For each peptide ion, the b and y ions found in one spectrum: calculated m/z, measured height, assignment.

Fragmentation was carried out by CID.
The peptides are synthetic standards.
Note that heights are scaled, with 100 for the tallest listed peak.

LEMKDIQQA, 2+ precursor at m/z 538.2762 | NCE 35
218.11	14	y2
243.13	33	b2
346.17	8	y3
374.17	6	b3
417.21	2	y7 2+
429.72	8	b7 2+
459.26	4	y4
481.73	4	y8 2+
493.75	100	b8 2+
502.27	23	b4
574.28	5	y5
617.30	4	b5
702.38	9	y6
730.38	18	b6
833.42	41	y7
858.44	50	b7
962.46	3	y8

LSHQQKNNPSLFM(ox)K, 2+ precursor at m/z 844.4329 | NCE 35
294.15	7	y2
338.18	7	b3
426.72	5	y7 2+
441.22	18	y3
466.24	18	b4
483.74	3	y8 2+
554.30	7	y4
567.79	5	b10 2+
594.30	18	b5
611.82	2	y10 2+
624.33	7	b11 2+
641.33	10	y5
675.85	8	y11 2+
697.86	23	b12 2+
722.39	30	b6
738.39	47	y6
744.37	100	y12 2+
771.38	35	b13 2+
787.89	17	y13 2+
836.44	23	b7
852.43	5	y7
950.48	55	b8
966.47	22	y8
1047.53	5	b9
1094.57	23	y9
1134.57	8	b10
1222.62	18	y10
1247.65	32	b11
1350.68	7	y11
1394.72	18	b12

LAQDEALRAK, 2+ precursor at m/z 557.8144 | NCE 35
185.13	9	b2
218.15	6	y2
313.19	9	b3
344.21	4	y6 2+
374.25	28	y3
401.72	4	y7 2+
428.21	24	b4
449.24	5	b8 2+
465.75	71	y8 2+
484.76	3	b9 2+
487.34	100	y4
501.27	96	y9 2+
628.29	5	b6
687.41	99	y6
741.38	3	b7
802.44	78	y7
897.48	24	b8
930.50	29	y8
968.52	22	b9
1001.54	6	y9

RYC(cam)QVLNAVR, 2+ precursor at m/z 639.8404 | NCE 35
274.19	6	y2
345.22	6	y3
354.17	12	b5 2+
400.24	12	y7 2+
410.71	12	b6 2+
459.27	6	y4
467.73	12	b7 2+
480.20	12	b3
503.25	38	b8 2+
552.78	12	b9 2+
572.35	12	y5
608.26	69	b4
671.42	12	y6
707.33	25	b5
799.48	12	y7
820.41	38	b6
934.46	31	b7
959.51	25	y8
1005.49	44	b8
1104.56	100	b9
1122.57	38	y9

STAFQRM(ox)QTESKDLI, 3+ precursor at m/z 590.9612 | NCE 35
189.09	4	b2
260.12	2	b3
403.22	1	y7 2+
407.19	4	b4
419.70	2	b7 2+
467.25	1	y8 2+
483.73	6	b8 2+
488.31	2	y4
534.25	12	b9 2+
535.25	7	b5
540.77	2	y9 2+
575.34	15	y5
598.77	1	b10 2+
618.82	13	y10 2+
642.29	1	b11 2+
682.85	35	y11 2+
691.35	4	b6
704.38	12	y6
706.34	3	b12 2+
756.38	59	y12 2+
763.85	13	b13 2+
791.90	100	y13 2+
805.43	9	y7
820.39	90	b14 2+
838.39	2	b7
842.42	1	y14 2+
933.49	1	y8
966.45	1	b8

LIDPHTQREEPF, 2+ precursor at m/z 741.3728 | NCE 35
263.14	9	y2
342.20	2	b3
439.26	3	b4
522.25	6	y8 2+
570.78	100	y9 2+
576.31	4	b5
610.31	14	b10 2+
628.29	13	y10 2+
658.83	10	b11 2+
677.36	14	b6
684.83	2	y11 2+
805.42	5	b7
906.43	9	y7
1043.49	2	y8
1090.56	2	b9
1140.54	8	y9
1219.61	23	b10
1255.57	3	y10

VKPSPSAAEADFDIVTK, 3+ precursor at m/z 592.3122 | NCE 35
228.17	22	b2
230.66	2	y4 2+
248.16	13	y2
325.22	3	b3
334.19	3	b7 2+
347.23	15	y3
361.71	5	y6 2+
369.71	13	b8 2+
412.26	6	b4
419.22	6	y7 2+
434.23	38	b9 2+
454.74	22	y8 2+
460.31	17	y4
469.75	30	b10 2+
509.31	2	b5
519.26	8	y9 2+
527.26	50	b11 2+
554.78	11	y10 2+
575.34	30	y5
596.34	2	b6
600.80	4	b12 2+
633.81	2	y12 2+
658.31	23	b13 2+
667.38	19	b7
682.34	28	y13 2+
714.85	19	b14 2+
722.41	54	y6
725.86	1	y14 2+
738.41	24	b8
764.39	31	b15 2+
774.38	65	y15 2+
814.91	24	b16 2+
837.44	100	y7
838.43	47	y16 2+
867.46	27	b9
908.47	65	y8
938.49	5	b10
1037.52	20	y9
1053.52	3	b11
1108.55	2	y10

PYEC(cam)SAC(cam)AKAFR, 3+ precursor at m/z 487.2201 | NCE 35
261.12	9	b2
296.68	1	y5 2+
322.19	2	y2
376.70	2	y6 2+
390.17	5	b3
393.22	7	y3
412.22	2	y7 2+
455.73	7	y8 2+
521.32	3	y4
535.75	29	y9 2+
550.20	2	b4
592.36	7	y5
600.27	100	y10 2+
637.23	1	b5
681.80	54	y11 2+
752.39	3	y6
910.46	2	y8

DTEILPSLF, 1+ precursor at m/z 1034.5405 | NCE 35
346.12	2	b3
459.21	7	b4
463.26	77	y4
572.29	18	b5
576.34	17	y5
669.35	2	b6
689.42	3	y6
756.38	8	b7
869.46	100	b8

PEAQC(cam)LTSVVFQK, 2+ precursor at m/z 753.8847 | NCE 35
227.10	16	b2
275.17	11	y2
298.14	23	b3
354.21	1	y6 2+
422.24	58	y3
426.20	29	b4
521.31	62	y4
541.29	4	y9 2+
586.23	18	b5
605.32	3	y10 2+
620.38	15	y5
640.84	12	y11 2+
699.31	30	b6
705.36	4	y12 2+
707.41	49	y6
800.36	17	b7
808.46	90	y7
887.39	11	b8
921.54	57	y8
986.46	21	b9
1081.57	100	y9
1085.53	48	b10
1209.63	26	y10
1232.60	10	b11
1280.67	79	y11
1360.66	11	b12
1409.71	7	y12

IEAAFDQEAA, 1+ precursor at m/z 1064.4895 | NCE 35
532.28	2	b5
533.22	4	y5
647.30	6	b6
680.29	5	y6
751.33	4	y7
775.36	15	b7
822.36	9	y8
904.40	47	b8
975.44	100	b9